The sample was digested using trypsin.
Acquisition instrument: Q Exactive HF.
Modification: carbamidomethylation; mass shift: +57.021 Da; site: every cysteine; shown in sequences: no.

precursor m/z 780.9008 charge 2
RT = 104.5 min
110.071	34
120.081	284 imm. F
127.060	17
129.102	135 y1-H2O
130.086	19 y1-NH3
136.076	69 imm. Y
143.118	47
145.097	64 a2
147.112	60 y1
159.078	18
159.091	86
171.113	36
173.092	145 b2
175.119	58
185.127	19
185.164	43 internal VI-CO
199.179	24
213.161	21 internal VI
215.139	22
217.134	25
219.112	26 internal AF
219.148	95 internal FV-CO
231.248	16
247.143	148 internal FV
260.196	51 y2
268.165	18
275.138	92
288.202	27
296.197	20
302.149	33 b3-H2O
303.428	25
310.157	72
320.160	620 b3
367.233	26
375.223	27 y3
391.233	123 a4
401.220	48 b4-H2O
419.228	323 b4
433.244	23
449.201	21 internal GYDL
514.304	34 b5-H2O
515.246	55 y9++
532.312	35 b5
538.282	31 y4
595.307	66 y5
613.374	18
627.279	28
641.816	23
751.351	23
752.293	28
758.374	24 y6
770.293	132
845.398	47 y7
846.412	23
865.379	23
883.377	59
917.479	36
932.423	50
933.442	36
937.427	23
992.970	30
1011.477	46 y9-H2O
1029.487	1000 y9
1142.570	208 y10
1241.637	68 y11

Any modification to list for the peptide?
No, there is none to report.

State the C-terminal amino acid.
K = lysine.

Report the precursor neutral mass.
1559.787 Da, i.e. (m/z − 1.00728) × 2.

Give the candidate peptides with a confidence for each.
  TAFVIPSSYGYDLK (prob. 99%)